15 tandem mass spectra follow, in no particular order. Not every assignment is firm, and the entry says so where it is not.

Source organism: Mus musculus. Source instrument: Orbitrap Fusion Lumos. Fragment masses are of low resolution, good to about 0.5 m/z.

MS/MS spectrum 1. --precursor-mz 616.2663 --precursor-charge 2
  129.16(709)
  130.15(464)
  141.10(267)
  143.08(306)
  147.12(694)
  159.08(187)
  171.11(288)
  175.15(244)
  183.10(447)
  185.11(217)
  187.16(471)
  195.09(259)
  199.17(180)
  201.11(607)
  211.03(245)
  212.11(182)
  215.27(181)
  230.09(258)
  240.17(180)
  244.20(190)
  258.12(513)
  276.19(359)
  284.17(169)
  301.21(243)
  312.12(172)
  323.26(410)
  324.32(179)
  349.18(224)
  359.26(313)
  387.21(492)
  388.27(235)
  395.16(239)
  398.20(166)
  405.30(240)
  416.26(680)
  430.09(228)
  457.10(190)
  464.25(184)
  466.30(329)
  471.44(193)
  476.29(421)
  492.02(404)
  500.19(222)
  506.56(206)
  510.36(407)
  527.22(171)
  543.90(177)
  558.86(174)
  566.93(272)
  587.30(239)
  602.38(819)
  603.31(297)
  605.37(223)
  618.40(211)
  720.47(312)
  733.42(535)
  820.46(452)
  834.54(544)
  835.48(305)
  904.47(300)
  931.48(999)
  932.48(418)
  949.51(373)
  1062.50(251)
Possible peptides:
#1 SPES[+79.9663]LKSM[+15.9949]EK	85%
#2 SPESLKS[+79.9663]M[+15.9949]EK	10%
These differ only in where the modification sits.
Bond coverage: 4 of 9; Measured neutral mass: 1230.518 Da
Ions assigned (top candidate): 147.12 is y1; 276.19 is y2; 510.36 is y4; 185.11 is b2; 129.16 is y1-H2O; 820.46 is y7-H3PO4; 949.51 is y8-H3PO4; 405.30 is y3-H2O or b7++

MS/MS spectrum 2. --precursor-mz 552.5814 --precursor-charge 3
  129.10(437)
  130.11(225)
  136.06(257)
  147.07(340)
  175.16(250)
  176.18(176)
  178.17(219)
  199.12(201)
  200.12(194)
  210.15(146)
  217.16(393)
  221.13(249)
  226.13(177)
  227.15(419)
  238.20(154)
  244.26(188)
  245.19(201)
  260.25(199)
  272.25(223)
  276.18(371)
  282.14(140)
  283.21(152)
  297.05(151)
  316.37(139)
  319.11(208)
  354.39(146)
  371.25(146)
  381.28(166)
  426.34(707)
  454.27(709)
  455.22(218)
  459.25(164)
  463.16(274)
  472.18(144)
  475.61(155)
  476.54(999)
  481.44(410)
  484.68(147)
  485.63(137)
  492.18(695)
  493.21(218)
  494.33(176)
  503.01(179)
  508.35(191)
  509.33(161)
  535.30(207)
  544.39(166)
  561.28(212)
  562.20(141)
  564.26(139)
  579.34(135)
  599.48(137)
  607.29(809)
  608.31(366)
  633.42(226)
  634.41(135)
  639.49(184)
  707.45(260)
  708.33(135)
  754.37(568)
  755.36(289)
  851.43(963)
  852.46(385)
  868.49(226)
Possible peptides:
#1 AKT[+79.9663]PTPEPFDSETR	90%
#2 AKTPT[+79.9663]PEPFDSETR	10%
These differ only in where the modification sits.
Bond coverage: 7 of 13; Measured neutral mass: 1654.722 Da
Ions assigned (top candidate): 175.16 is y1; 276.18 is y2; 492.18 is y4; 607.29 is y5; 754.37 is y6; 851.43 is y7; 426.34 is y7++; 579.34 is b5; 283.21 is b3-H3PO4; 561.28 is b5-H2O; 354.39 is b7-H3PO4++; 476.54 is b9-H3PO4++; 493.21 is y4 13C; 608.31 is y5 13C; 755.36 is y6 13C; 852.46 is y7 13C

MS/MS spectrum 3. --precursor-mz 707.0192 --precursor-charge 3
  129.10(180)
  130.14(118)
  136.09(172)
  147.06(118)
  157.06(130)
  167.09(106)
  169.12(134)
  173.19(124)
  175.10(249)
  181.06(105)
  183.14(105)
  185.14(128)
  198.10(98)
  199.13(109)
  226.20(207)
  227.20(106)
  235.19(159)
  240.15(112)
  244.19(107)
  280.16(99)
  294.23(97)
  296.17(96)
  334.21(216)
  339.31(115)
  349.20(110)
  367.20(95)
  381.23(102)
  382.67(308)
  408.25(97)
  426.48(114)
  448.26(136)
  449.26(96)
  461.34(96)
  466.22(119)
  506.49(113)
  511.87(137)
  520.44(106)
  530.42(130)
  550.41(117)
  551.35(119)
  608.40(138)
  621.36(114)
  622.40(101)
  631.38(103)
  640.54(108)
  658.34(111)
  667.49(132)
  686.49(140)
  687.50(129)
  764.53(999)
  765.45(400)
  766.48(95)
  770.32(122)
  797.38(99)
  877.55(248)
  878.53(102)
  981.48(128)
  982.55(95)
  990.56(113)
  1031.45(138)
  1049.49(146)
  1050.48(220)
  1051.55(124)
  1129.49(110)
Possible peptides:
#1 KDS[+79.9663]LGSDSSTAIIPHELIR	50%
#2 KDSLGSDSS[+79.9663]TAIIPHELIR	15%
#3 KDSLGSDSST[+79.9663]AIIPHELIR	15%
#4 KDSLGSDS[+79.9663]STAIIPHELIR	10%
These differ only in where the modification sits.
Measured neutral mass: 2118.036 Da
Ions assigned (top candidate): 175.10 is y1; 530.42 is y4; 667.49 is y5; 764.53 is y6; 877.55 is y7; 990.56 is y8; 770.32 is y14++; 244.19 is b2; 1129.49 is b11; 226.20 is b2-H2O; 765.45 is y6 13C; 878.53 is y7 13C

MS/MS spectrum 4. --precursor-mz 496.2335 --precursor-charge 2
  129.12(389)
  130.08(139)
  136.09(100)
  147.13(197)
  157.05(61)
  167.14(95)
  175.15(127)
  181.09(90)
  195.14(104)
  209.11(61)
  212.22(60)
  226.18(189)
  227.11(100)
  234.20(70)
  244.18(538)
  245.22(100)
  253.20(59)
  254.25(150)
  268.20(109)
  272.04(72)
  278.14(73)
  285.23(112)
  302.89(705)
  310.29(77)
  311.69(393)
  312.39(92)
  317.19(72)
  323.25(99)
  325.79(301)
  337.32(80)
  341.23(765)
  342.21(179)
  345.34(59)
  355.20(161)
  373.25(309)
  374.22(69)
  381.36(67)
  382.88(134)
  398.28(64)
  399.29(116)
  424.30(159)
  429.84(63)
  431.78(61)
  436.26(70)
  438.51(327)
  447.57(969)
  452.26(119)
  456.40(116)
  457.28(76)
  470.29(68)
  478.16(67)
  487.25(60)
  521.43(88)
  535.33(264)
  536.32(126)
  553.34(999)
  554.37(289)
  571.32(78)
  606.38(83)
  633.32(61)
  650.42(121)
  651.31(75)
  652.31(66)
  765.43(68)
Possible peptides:
#1 ESRPT[+79.9663]PPK	99%
Bond coverage: 6 of 7; Measured neutral mass: 990.452 Da
Ions assigned: 147.13 is y1; 244.18 is y2; 341.23 is y3; 310.29 is y5++; 431.78 is y7++; 373.25 is b3; 470.29 is b4; 129.12 is y1-H2O; 226.18 is y2-H2O; 323.25 is y3-H2O; 424.30 is y4-H3PO4; 521.43 is y5-H3PO4; 382.88 is y7-H3PO4++; 355.20 is b3-H2O; 452.26 is b4-H2O; 553.34 is b5-H3PO4; 633.32 is b5-H2O; 650.42 is b6-H3PO4; 325.79 is b6-H3PO4++; 345.34 is a3; 447.57 is p-H3PO4++; 487.25 is p-H2O++; 554.37 is b5-H3PO4 13C

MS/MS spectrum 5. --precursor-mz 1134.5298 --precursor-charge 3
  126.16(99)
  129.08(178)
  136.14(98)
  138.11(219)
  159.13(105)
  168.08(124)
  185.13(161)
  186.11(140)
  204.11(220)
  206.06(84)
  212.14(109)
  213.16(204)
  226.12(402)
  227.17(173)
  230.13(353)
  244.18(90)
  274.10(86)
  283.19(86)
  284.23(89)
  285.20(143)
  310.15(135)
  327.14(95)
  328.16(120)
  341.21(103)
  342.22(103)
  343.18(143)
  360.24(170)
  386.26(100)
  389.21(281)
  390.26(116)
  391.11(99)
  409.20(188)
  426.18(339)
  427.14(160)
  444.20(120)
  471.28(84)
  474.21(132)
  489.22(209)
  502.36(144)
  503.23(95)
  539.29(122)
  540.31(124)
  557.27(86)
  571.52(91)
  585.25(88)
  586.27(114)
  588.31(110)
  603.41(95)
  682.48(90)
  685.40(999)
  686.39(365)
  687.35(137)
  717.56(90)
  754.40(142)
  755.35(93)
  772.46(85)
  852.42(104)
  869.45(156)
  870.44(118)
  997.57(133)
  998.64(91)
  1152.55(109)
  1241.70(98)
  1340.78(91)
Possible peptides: no peptide assigned
Measured neutral mass: 3400.568 Da

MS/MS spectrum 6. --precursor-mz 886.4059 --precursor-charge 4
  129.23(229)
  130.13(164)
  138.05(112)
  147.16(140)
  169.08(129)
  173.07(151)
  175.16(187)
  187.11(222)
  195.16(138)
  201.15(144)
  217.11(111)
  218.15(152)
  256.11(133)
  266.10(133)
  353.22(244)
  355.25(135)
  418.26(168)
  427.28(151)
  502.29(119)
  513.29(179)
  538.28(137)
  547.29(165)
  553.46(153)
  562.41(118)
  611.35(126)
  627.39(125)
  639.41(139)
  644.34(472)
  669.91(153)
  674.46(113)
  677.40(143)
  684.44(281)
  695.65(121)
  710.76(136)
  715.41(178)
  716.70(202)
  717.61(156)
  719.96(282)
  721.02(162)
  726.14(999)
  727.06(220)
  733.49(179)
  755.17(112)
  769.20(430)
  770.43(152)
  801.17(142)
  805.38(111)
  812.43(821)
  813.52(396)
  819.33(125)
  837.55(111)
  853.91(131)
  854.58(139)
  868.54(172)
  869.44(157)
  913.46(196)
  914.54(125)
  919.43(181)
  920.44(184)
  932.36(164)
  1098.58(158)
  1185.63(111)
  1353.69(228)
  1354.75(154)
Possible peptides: not identified
Measured neutral mass: 3541.594 Da

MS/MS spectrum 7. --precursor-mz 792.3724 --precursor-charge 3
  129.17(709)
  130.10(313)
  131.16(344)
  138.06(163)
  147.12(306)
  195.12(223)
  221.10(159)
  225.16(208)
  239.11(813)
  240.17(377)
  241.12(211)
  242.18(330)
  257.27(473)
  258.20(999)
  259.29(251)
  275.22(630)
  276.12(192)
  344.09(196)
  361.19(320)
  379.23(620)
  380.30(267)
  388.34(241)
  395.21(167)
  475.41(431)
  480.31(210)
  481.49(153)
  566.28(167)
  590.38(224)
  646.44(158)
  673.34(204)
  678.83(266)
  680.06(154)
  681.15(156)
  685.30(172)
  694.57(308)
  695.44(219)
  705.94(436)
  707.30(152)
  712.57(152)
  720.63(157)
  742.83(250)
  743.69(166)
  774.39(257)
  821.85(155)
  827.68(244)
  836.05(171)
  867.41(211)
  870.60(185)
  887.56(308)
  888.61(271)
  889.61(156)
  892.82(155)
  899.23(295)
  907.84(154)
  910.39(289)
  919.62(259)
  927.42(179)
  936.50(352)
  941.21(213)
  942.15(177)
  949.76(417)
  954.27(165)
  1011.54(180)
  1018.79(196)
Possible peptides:
#1 LQHTGPADDGATRS[+79.9663]PSIDSIQK with an M+1 precursor	80%
#2 LQHTGPADDGAT[+79.9663]RSPSIDSIQK with an M+1 precursor	10%
These differ only in where the modification sits.
Measured neutral mass: 2374.095 Da (M+1 peak)
Ions assigned (top candidate): 147.12 is y1; 275.22 is y2; 388.34 is y3; 475.41 is y4; 590.38 is y5; 887.56 is y8; 720.63 is y13++; 919.62 is y17++; 242.18 is b2; 379.23 is b3; 480.31 is b4; 892.82 is b17++; 129.17 is y1-H2O; 257.27 is y2-H2O; 225.16 is b2-NH3; 361.19 is b3-H2O

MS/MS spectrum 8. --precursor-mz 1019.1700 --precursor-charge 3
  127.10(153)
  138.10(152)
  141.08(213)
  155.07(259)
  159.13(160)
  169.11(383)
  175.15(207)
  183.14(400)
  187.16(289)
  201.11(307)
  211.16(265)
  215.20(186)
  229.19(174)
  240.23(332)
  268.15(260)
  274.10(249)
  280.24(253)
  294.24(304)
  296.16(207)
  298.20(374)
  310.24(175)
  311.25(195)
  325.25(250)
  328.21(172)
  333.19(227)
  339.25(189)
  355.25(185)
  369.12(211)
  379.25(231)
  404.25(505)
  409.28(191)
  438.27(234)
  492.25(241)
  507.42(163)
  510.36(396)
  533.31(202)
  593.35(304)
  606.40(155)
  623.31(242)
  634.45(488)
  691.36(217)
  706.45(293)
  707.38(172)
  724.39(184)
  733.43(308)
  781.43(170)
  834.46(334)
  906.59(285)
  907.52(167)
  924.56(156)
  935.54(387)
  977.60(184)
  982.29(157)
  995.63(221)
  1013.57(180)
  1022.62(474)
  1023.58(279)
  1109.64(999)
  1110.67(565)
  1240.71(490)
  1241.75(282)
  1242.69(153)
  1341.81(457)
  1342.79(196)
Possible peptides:
#1 TLS[+79.9663]PETITVAPAVGPLSTMSSTTVTEAGTR	85%
Bond coverage: 15 of 29; Measured neutral mass: 3054.488 Da
Ions assigned: 175.15 is y1; 333.19 is y3; 404.25 is y4; 533.31 is y5; 634.45 is y6; 733.43 is y7; 834.46 is y8; 935.54 is y9; 1109.64 is y11; 1240.71 is y12; 1341.81 is y13; 982.29 is y20++; 215.20 is b2; 240.23 is b4++; 355.25 is b6++; 510.36 is b5-H3PO4; 691.36 is b6-H2O; 724.39 is b7-H3PO4; 995.63 is b10-H3PO4; 187.16 is a2; 924.56 is b9-H3PO4 or y19-H2O++; 1022.62 is y10 or b9; 1013.57 is p-H2O+++; 1110.67 is y11 13C; 1241.75 is y12 13C

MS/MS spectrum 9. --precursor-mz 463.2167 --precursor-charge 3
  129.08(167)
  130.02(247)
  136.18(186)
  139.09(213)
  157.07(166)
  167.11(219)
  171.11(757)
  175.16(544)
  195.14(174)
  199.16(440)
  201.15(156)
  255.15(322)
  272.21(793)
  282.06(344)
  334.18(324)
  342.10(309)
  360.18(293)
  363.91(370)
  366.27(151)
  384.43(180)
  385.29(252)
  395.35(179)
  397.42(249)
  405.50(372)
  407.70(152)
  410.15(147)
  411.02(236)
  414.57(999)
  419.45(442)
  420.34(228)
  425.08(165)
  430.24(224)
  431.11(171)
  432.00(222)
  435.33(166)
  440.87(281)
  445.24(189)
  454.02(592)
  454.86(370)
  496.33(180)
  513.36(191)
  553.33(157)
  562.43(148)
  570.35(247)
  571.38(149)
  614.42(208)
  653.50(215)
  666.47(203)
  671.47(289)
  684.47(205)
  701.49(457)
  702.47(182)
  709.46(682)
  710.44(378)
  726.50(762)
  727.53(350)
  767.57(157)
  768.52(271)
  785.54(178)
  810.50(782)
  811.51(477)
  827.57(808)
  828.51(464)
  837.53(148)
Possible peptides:
#1 S[+79.9663]PDLGHSTQIPR	99%
Bond coverage: 7 of 11; Measured neutral mass: 1386.628 Da
Ions assigned: 175.16 is y1; 272.21 is y2; 385.29 is y3; 513.36 is y4; 614.42 is y5; 701.49 is y6; 562.43 is y10++; 157.07 is y1-H2O; 167.11 is b2-H3PO4; 282.06 is b3-H3PO4; 395.35 is b4-H3PO4; 702.47 is y6 13C

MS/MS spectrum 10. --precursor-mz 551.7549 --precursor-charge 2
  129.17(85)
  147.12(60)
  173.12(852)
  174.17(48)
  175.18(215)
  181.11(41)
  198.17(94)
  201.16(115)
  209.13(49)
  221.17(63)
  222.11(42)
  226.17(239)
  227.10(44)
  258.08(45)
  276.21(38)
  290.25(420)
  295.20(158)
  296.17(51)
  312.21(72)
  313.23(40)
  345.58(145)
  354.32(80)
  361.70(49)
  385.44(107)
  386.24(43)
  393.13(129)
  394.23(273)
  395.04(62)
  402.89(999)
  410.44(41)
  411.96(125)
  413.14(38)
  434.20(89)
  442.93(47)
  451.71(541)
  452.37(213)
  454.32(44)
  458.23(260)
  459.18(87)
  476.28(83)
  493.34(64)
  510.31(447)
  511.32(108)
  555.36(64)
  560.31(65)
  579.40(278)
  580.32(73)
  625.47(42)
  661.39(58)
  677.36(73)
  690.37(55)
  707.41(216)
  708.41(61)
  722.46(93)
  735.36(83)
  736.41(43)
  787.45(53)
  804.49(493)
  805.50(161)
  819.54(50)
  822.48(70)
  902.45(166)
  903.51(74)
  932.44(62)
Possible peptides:
#1 SLPQS[+79.9663]PTHR	99%
Bond coverage: 6 of 8; Measured neutral mass: 1101.495 Da
Ions assigned: 175.18 is y1; 312.21 is y2; 510.31 is y4; 677.36 is y5; 902.45 is y7; 451.71 is y7++; 201.16 is b2; 690.37 is b6; 295.20 is y2-NH3; 493.34 is y4-NH3; 579.40 is y5-H3PO4; 290.25 is y5-H3PO4++; 707.41 is y6-H3PO4; 787.45 is y6-H2O; 354.32 is y6-H3PO4++; 394.23 is y6-H2O++; 804.49 is y7-H3PO4; 402.89 is y7-H3PO4++; 173.12 is a2; 511.32 is y4 13C; 580.32 is y5-H3PO4 13C; 708.41 is y6-H3PO4 13C; 903.51 is y7 13C

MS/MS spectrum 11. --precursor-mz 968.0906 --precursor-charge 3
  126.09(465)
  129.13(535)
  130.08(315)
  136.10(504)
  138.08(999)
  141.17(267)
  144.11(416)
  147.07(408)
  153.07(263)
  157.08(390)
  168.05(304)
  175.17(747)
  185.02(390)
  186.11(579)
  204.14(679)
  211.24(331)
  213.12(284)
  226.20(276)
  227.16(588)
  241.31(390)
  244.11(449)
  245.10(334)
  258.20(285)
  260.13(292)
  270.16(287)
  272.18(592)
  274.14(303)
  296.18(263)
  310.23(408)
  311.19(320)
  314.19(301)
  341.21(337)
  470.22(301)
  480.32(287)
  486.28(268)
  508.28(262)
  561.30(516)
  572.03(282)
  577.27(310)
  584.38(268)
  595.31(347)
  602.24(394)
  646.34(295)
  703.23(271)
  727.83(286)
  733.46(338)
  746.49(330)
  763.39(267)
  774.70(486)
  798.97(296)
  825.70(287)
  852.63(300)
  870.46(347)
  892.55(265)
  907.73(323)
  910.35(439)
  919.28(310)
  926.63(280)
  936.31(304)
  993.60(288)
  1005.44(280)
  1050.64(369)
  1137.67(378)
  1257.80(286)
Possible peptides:
#1 SALVHSSVETYT[+79.9663]PPDTSSASEDEGSLR	40%
#2 SALVHSSVET[+79.9663]YTPPDTSSASEDEGSLR	20%
#3 SALVHSS[+79.9663]VETYTPPDTSSASEDEGSLR	20%
These differ only in where the modification sits.
Measured neutral mass: 2901.250 Da
Ions assigned (top candidate): 175.17 is y1; 561.30 is y5; 1050.64 is y10; 1137.67 is y11; 774.70 is y15++; 272.18 is b3; 508.28 is b5; 595.31 is b6; 157.08 is y1-H2O; 270.16 is y2-H2O; 141.17 is b2-H2O; 763.39 is b8-H2O; 993.60 is b10-H2O; 244.11 is a3; 480.32 is a5; 892.55 is y8 or b9-H2O; 136.10 is imm. Y

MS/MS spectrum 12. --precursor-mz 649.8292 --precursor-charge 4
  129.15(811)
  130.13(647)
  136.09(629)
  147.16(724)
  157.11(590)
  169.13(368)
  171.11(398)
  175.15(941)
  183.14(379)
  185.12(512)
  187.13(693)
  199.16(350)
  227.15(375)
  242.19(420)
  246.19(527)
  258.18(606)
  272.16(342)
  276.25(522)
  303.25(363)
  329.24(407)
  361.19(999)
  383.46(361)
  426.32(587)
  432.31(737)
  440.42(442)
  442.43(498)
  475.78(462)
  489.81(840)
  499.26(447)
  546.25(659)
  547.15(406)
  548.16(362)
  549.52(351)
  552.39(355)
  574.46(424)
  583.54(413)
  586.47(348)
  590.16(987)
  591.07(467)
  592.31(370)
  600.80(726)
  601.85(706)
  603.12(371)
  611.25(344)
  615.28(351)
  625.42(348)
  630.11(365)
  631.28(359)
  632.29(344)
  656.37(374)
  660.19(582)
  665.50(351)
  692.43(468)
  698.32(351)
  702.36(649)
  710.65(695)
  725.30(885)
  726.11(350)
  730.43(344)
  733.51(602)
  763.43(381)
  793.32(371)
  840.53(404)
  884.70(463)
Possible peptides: none found
Measured neutral mass: 2595.288 Da

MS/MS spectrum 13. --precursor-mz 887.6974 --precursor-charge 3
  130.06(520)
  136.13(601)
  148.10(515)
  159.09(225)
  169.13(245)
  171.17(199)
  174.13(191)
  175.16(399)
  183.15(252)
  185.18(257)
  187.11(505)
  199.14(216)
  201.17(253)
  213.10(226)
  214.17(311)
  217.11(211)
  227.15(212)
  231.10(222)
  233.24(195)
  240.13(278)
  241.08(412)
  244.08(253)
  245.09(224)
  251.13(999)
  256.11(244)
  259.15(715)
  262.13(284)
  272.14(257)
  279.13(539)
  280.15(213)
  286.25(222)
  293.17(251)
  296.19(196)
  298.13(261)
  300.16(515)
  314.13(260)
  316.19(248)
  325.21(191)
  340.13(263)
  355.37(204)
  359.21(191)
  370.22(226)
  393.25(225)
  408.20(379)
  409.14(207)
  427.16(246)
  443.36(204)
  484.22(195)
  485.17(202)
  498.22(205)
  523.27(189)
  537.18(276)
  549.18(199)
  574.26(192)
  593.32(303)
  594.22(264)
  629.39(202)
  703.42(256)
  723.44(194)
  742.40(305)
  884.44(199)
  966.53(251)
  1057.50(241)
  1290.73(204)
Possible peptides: unknown
Measured neutral mass: 2660.070 Da

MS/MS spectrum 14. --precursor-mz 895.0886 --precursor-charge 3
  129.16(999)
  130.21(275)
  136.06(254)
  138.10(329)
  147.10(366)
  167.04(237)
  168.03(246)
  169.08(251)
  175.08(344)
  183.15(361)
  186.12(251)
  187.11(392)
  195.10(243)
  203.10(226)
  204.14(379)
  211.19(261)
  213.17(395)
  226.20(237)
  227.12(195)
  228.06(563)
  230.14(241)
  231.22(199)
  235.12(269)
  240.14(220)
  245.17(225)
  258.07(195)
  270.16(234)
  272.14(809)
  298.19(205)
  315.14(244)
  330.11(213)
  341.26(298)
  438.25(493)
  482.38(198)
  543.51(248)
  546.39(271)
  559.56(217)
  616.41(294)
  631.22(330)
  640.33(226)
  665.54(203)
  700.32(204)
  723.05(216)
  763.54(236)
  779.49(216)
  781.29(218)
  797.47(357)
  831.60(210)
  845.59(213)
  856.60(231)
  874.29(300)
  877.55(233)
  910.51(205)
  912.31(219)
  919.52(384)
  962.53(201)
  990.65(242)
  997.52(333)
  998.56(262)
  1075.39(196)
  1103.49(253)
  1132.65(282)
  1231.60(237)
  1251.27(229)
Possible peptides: no peptide assigned
Measured neutral mass: 2682.244 Da

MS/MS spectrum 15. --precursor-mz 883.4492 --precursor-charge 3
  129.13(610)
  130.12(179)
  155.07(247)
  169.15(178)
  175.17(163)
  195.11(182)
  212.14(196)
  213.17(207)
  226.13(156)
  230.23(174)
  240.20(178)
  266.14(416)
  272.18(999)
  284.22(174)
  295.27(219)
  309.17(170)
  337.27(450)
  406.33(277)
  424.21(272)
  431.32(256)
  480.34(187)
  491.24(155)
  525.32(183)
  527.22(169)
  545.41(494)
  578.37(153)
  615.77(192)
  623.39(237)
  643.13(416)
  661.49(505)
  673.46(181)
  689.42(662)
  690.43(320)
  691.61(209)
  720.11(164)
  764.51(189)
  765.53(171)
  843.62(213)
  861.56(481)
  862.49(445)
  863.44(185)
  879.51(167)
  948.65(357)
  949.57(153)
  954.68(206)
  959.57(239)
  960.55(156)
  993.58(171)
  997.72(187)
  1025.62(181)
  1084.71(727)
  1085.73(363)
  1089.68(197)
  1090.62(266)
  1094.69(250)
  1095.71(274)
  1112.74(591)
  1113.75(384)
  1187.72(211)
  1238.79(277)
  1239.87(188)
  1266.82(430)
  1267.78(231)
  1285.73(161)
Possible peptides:
#1 RAPPGPLPPAASPGPPAASPPAAPSS[+79.9663]PR	85%
#2 RAPPGPLPPAASPGPPAASPPAAPS[+79.9663]SPR	10%
These differ only in where the modification sits.
Bond coverage: 12 of 27; Measured neutral mass: 2647.326 Da
Ions assigned (top candidate): 175.17 is y1; 272.18 is y2; 623.39 is y5; 862.49 is y8; 959.57 is y9; 480.34 is y9++; 1285.73 is y13; 240.20 is b5++; 689.42 is b7; 954.68 is b10; 1025.62 is b11; 1112.74 is b12; 1266.82 is b14; 525.32 is y5-H3PO4; 764.51 is y8-H3PO4; 861.56 is y9-H3PO4; 431.32 is y9-H3PO4++; 948.65 is y10-H3PO4; 1090.62 is y12-H3PO4; 1187.72 is y13-H3PO4; 643.13 is y14-H3PO4++; 720.11 is y16-H3PO4++; 1094.69 is b12-H2O; 1095.71 is b12-NH3; 673.46 is b15-H2O++; 129.13 is a1; 661.49 is a7; 997.72 is a11; 1084.71 is a12; 690.43 is b7 13C; 863.44 is y8 13C; 949.57 is y10-H3PO4 13C; 960.55 is y9 13C; 1113.75 is b12 13C; 1267.78 is b14 13C